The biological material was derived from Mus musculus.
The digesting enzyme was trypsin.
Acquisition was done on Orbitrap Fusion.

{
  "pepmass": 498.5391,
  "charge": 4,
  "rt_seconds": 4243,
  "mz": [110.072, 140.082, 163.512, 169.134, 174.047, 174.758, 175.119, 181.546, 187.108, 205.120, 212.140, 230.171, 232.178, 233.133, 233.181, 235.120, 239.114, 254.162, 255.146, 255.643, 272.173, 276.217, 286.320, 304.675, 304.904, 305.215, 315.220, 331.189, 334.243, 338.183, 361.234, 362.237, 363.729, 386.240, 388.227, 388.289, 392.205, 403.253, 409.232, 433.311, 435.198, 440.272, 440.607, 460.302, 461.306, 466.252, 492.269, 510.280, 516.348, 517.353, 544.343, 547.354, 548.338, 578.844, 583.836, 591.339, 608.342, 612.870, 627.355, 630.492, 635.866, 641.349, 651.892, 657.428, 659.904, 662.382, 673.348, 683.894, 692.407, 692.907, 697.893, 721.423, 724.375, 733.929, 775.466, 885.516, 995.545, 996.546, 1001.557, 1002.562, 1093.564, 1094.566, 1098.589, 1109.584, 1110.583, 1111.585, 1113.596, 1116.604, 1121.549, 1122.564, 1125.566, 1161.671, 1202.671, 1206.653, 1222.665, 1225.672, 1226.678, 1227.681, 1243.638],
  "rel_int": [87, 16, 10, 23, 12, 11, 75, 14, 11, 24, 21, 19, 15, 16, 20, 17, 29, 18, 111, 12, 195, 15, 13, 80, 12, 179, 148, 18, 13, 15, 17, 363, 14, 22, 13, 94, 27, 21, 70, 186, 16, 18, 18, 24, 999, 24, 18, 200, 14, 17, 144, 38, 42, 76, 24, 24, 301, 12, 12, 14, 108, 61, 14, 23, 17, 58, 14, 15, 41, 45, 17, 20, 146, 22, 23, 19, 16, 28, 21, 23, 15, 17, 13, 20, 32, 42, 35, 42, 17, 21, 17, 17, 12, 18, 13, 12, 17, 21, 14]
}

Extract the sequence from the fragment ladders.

Taking the precursor at m/z 498.5391 with its charge of 4+, we get a neutral mass of 1990.127 Da.

The y series is read from the C-terminus and starts from water plus a proton (19.018):
y1 175.119: +156.101 = R
y2 272.173: +97.054 = P
y3 409.232: +137.059 = H
y4 510.280: +101.048 = T
y6 724.375: +214.095 = a gap that may be D + V (this step gives no order)
Last y ion to MH+: 1266.76 = an unassigned stretch

Stepping through the b ions from the N-terminus, beginning from a proton (1.007):
b1 362.237: +361.230 = G with the terminal +304.21
b2 461.306: +99.069 = V
b3 608.342: +147.036 = M(+15.99)
b4 721.423: +113.081 = L/I

Joining the ladders at b 721.423 and y 724.375: 546.34 = a gap that may be K(+304.21) + N (this step gives no order)

From these steps alone: (tmtpro)-GVM(ox)L[gap 546.34][gap 214.095]THPR. Any L could be I.

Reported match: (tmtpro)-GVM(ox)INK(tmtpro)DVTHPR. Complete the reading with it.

546.34 Da is NK(tmtpro), whose residues add up to 546.345.
214.095 Da is DV, whose residues add up to 214.095.
Peptide mass: 1990.128 Da (calculated).

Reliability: very high, 99%
Ion assignments: 110.072 [immonium H]; 175.119 [y1]; 205.120 [y3^2]; 235.120 [int HP]; 239.114 [int TH]; 254.162 [y2-H2O]; 255.146 [y2-NH3]; 255.643 [y4^2]; 272.173 [y2]; 305.215 [whole tag]; 334.243 [a1]; 338.183 [int VTH]; 362.237 [b1]; 392.205 [y3-NH3]; 409.232 [y3]; 433.311 [a2]; 461.306 [b2]; 492.269 [y4-H2O]; 510.280 [y4]; 544.343 [b3-CH4SO]; 547.354 [int NK(tmtpro)]; 548.338 [int K(tmtpro)D]; 578.844 [y7^2]; 591.339 [y5-H2O]; 608.342 [b3]; 627.355 [y8-NH3^2]; 635.866 [y8^2]; 657.428 [b4-CH4SO]; 662.382 [int NK(tmtpro)D]; 683.894 [y9-NH3^2]; 692.407 [y9^2]; 692.907 [y9^2 M+1]; 721.423 [b4]; 724.375 [y6]; 775.466 [int INK(tmtpro)D]